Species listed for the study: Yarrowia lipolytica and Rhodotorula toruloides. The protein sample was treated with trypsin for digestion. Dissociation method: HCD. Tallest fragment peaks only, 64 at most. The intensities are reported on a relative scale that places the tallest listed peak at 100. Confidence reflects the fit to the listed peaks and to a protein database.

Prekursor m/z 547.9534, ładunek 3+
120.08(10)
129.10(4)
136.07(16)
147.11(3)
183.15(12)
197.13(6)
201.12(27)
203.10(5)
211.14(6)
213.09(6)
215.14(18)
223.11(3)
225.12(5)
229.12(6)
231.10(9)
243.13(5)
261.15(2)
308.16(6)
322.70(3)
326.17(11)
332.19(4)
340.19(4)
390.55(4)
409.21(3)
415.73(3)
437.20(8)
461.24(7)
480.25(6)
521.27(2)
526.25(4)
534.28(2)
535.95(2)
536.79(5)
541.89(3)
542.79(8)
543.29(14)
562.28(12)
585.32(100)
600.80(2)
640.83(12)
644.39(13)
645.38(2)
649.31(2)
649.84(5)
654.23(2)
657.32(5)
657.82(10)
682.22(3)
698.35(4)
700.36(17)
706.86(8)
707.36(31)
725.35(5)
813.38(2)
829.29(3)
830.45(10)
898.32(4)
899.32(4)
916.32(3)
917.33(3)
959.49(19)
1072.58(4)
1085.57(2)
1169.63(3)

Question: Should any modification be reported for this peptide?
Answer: No.

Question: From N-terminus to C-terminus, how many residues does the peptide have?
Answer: Peptide length = 14 residues.

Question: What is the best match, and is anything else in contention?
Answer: ELTEPIEGEPRPFK
Certainty: almost certain, 99%

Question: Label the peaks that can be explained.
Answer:
147.11: y1
644.39: y5
322.70: y5++
830.45: y7
415.73: y7++
959.49: y8
480.25: y8++
1072.58: y9
536.79: y9++
1169.63: y10
585.32: y10++
649.84: y11++
700.36: y12++
243.13: b2
129.10: y1-H2O
640.83: y11-H2O++
225.12: b2-H2O
326.17: b3-H2O
215.14: a2
183.15: internal-PI-CO
203.10: internal-TE-CO
211.14: internal-PI
213.09: internal-TE-H2O
231.10: internal-TE
340.19: internal-EPI
526.25: internal-PIEGE
120.08: imm. F